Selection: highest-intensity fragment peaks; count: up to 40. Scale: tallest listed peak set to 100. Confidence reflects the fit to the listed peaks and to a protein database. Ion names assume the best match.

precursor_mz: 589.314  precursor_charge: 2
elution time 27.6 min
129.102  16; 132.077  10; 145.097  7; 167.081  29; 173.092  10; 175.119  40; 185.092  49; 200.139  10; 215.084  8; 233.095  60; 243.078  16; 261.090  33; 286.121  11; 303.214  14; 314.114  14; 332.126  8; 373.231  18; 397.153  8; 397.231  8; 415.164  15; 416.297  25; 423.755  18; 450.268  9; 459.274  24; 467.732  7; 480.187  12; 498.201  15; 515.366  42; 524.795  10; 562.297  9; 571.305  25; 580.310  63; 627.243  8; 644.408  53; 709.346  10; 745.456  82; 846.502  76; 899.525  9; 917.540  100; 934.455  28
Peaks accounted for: 175.119 (y1+), 303.214 (y2+), 416.297 (y3+), 515.366 (y4+), 644.408 (y5+), 745.456 (y6+), 373.231 (y6++), 846.502 (y7+), 423.755 (y7++), 917.540 (y8+), 459.274 (y8++), 524.795 (y9++), 261.090 (b2+), 332.126 (b3+), 899.525 (y8-H2O+), 450.268 (y8-H2O++), 243.078 (b2-H2O+), 314.114 (b3-H2O+), 415.164 (b4-H2O+), 233.095 (a2+), 580.310 (precursor-H2O++), 145.097 (internal-AT-CO), 173.092 (internal-AT)
Candidate: EMATTEVLKR - secure, 99%
Chemical formula: C49H88N14O17S
Calculated monoisotopic mass: 1176.6173 Da
Protein match: Methylenetetrahydrofolate reductase (NADPH) (MTHFR, P42898)
Position in protein: 326-335
Protein's organism: Homo sapiens
Observed mass: 1176.613 Da
Order not fixed by the main ion series: none

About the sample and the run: The specimen is from Homo sapiens. Digestion of the proteins employed trypsin. Peptides were fragmented with HCD.